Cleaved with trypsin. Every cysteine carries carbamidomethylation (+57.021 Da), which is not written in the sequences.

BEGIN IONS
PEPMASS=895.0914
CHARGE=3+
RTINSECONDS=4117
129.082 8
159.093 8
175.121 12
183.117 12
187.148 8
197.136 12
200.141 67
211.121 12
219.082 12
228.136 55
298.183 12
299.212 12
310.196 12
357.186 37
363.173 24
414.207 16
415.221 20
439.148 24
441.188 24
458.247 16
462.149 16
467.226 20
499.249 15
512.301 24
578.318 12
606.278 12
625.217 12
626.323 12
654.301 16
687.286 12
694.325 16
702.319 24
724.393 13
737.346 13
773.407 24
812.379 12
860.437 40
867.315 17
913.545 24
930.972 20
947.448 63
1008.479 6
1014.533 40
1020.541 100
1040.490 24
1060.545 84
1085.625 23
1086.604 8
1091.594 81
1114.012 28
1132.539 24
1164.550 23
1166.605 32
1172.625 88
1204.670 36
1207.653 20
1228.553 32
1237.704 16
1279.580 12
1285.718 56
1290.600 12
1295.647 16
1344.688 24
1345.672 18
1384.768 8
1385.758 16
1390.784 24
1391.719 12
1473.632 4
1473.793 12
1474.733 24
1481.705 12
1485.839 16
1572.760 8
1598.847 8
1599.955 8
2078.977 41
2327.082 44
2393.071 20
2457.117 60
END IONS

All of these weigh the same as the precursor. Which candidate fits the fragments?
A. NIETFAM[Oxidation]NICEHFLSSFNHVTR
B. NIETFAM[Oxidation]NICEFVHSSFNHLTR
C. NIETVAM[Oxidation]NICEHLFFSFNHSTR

(A)
A count of matched b and y ions gives 17 for A, 9 for B and 5 for C.

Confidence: highly likely, 90%
Peaks accounted for: 175.121 is y1, 200.141 is a2, 228.136 is b2, 357.186 is b3, 441.188 is b4-NH3, 512.301 is y4, 626.323 is y5, 737.346 is y12++, 773.407 is y6, 812.379 is b13++, 860.437 is y7, 930.972 is y15++, 947.448 is y8, 1060.545 is y9, 1207.653 is y10, 1228.553 is y20++, 1344.688 is y11, 1345.672 is y11 isotope, 2078.977 is y17, 2327.082 is y19